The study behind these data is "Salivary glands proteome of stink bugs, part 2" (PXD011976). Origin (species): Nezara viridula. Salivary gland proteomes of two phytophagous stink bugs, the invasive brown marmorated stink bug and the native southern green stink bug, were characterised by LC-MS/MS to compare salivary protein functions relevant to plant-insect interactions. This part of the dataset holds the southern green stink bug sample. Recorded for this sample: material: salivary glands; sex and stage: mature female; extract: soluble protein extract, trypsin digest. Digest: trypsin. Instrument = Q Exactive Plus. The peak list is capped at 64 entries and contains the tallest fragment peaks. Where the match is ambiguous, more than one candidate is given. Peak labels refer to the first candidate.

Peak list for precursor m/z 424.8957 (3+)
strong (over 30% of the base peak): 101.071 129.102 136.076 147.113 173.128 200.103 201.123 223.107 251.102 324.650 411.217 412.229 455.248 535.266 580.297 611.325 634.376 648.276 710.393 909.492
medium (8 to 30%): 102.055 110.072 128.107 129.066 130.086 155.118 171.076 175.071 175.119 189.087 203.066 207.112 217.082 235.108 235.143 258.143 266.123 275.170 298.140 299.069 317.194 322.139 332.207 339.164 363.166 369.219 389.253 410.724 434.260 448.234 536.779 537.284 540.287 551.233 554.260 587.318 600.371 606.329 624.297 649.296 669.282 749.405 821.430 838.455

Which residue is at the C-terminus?
Lysine (K)

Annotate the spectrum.
immonium Q = 101.071; immonium H = 110.072; y(1)-H2O = 129.102; y(1)-NH3 = 130.086; immonium Y = 136.076; y(1) = 147.113; a(2) = 173.128; int AQ = 200.103; b(2) = 201.123; int YA-CO = 207.112; int SY-CO = 223.107; int YA = 235.108; int SY = 251.102; y(2)-NH3 = 258.143; int QH = 266.123; y(2) = 275.170; int SYA = 322.139; int YAQ = 363.166; y(7)-NH3^2 = 411.217; y(3) = 412.229; y(8)^2 = 455.248; y(9)^2 = 536.779; y(9)^2 13C = 537.284; y(4) = 540.287; y(10)^2 = 580.297; y(5) = 611.325; y(6) = 710.393; y(7)-NH3 = 821.430; y(7) = 838.455; y(8) = 909.492

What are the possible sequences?
LSYAQVAQHQK - 0.99

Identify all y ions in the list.
y1, y2, y3, y4, y5, y6, y7, y8, y9 and y10.

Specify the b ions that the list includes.
b2.

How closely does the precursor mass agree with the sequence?
By calculation the m/z is 424.8947, which means an error of +2.4 ppm.